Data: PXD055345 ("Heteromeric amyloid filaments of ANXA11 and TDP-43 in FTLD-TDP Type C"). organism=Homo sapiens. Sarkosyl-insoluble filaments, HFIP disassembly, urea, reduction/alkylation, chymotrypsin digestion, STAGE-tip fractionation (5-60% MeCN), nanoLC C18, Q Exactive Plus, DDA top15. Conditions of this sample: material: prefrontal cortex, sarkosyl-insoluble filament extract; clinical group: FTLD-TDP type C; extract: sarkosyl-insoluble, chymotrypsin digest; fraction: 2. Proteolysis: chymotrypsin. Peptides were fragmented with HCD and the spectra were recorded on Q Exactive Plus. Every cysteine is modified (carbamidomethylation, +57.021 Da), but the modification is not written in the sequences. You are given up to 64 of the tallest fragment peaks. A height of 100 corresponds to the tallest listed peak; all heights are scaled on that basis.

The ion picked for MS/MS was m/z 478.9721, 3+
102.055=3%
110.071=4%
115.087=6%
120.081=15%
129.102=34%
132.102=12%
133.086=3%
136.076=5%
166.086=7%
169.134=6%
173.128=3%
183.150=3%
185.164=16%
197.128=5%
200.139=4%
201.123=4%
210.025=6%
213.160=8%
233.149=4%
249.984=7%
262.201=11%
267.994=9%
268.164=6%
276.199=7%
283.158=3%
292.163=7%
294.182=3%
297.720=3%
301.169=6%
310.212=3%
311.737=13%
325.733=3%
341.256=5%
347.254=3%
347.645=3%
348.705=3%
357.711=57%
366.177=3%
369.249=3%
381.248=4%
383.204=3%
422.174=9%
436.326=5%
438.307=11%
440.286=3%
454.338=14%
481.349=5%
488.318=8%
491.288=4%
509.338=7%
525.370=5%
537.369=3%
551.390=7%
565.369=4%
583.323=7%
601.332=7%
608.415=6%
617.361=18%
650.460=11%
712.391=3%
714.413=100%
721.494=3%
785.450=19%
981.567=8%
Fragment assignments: 102.055 is immonium E | 132.102 is y1 | 169.134 is int(PV-28) | 173.128 is int(VT-28) | 185.164 is a2 | 197.128 is int(PV) | 201.123 is int(VT) | 213.160 is b2 | 233.149 is y2 | 268.164 is int(PVA) | 276.199 is b5(2+) | 310.212 is int(LPV) | 325.733 is b6(2+) | 341.256 is b3 | 348.705 is y6-18(2+) | 357.711 is y6(2+) | 381.248 is int(LPVA) | 383.204 is int(PER) | 436.326 is b4-18 | 438.307 is int(VKLP) | 454.338 is b4 | 488.318 is y4 | 491.288 is y9(2+) | 551.390 is b5 | 583.323 is int(PERVT) | 617.361 is y5 | 650.460 is b6 | 714.413 is y6 | 721.494 is b7 | 785.450 is y7 | 981.567 is y9
Peptide call: LVKLPVAPERVTL
Match probability: 0.99
PTMs: none | Molecular formula: C67H119N17O17 | Backbone bonds with an ion: 10 of 12 | Neutral mass: 1433.894 Da